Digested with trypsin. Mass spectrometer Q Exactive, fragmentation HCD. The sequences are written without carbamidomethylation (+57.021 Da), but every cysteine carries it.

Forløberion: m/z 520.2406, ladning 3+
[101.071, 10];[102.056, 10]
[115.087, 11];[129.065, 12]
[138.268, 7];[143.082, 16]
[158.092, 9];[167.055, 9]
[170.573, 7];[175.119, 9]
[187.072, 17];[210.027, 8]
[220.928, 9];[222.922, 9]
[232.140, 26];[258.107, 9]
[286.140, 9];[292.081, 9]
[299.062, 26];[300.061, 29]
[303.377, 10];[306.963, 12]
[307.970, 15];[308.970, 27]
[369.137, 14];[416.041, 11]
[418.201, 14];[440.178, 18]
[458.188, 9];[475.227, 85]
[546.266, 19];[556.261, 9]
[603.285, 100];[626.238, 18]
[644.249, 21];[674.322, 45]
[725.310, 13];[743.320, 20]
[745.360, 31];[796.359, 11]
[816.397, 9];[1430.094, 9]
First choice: EAEGAGEVAAAGAGGEGR
Reliability: 99%
Molecular formula: C61H99N21O27
Theoretical neutral mass: 1557.7019 Da
Explained intensity: 72%
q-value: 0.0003
Observed mass: 1557.700 Da
Order not fixed by the main ion series: E1-A5, G6-E7, G15-E16
Matched peaks:
y7	603.285
y5	475.227
y8	674.322
y9	745.360
y2	232.140
b7	644.249
b8	743.320
y6	546.266
b5-H2O	440.178
b7-H2O	626.238
int. EG	187.072
int. AA	143.082
y4	418.201
b4-H2O	369.137
b8-H2O	725.310
int. GA	129.065
int. AA-CO	115.087
a1	102.056
int. GA-CO	101.071
b5	458.188
y1-NH3	158.092
int. AEG	258.107
y10	816.397
int. GEV	286.140
y1	175.119